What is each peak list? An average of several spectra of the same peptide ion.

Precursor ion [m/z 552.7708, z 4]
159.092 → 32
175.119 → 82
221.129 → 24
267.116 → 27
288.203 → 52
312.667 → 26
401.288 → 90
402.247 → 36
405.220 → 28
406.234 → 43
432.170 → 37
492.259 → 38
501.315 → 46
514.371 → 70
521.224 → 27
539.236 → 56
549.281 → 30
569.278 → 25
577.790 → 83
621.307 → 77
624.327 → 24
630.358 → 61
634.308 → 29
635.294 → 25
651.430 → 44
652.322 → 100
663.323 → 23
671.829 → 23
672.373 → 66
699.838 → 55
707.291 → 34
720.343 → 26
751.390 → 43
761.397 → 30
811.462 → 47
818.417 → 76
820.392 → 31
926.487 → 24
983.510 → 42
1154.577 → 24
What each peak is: y1 +R (175.119) | y2 +L (288.203) | y3 +I (401.288) | y4 +I (514.371) | y5 +H (651.430) | y6 +C(cam) (811.462) | y6++ (406.234) | y7 +D (926.487) | y8 +G (983.510) | y8++ (492.259) | y9++ +N (549.281) | y10 +G (1154.577) | y10++ (577.790) | y11++ +S (621.307) | y12++ +T (671.829) | b5 (539.236) | b6 +I (652.322) | b7 +V (751.390) | y10-NH3++ (569.278) | y12-NH3++ (663.323) | y13-H2O++ (720.343) | b5-H2O (521.224) | b6-H2O (634.308) | a6 (624.327) | imm W (159.092)
Matches:
1. WGHSAIVN(deam)TSGNGDC(cam)HIILR (prob. 99%)
Explained intensity: 66% | Backbone bonds with an ion: 15 of 19 | Taxon: Escherichia coli | Order taken from the database: W1-A5

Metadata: Derived from Escherichia coli. Fragmentation mode: HCD.